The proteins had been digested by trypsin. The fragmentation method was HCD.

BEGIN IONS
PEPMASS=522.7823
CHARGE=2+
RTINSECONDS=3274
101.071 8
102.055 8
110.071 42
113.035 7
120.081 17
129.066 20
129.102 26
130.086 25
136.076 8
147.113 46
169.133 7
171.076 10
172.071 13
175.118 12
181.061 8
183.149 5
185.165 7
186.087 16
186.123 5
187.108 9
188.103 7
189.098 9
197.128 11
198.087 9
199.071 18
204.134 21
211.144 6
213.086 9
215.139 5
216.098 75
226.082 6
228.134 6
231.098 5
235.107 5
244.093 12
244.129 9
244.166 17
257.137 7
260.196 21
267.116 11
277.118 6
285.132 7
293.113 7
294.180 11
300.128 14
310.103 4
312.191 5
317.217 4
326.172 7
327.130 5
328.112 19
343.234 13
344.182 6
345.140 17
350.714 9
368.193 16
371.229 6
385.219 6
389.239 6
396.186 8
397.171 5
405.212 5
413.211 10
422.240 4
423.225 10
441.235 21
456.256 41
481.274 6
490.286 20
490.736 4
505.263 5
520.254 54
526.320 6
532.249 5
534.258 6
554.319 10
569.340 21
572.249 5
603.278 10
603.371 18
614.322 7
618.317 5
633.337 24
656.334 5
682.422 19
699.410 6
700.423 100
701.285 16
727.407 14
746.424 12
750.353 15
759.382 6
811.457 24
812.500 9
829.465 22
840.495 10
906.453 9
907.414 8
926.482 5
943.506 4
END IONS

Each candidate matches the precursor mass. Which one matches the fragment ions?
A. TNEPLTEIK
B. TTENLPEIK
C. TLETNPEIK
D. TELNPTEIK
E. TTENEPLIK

Candidate A. Compare the matched b and y ions: 11 for A, 5 for B, 7 for C, 8 for D and 3 for E.

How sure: firm
Assigned peaks: immonium E 102.055; y1-H2O 129.102; y1-NH3 130.086; y1 147.113; a2 188.103; b2-H2O 198.087; b2-NH3 199.071; b2 216.098; y2 260.196; internal PLT-H2O 294.180; internal PLT 312.191; internal LTE-H2O 326.172; b3-H2O 327.130; b3-NH3 328.112; internal LTE 344.182; b3 345.140; y6²⁺ 350.714; y3-H2O 371.229; y3 389.239; internal EPLT 441.235; y4 490.286; internal PLTEI 554.319; y5 603.371; y6 700.423; y7-H2O 811.457; y7 829.465; y8-NH3 926.482; y8 943.506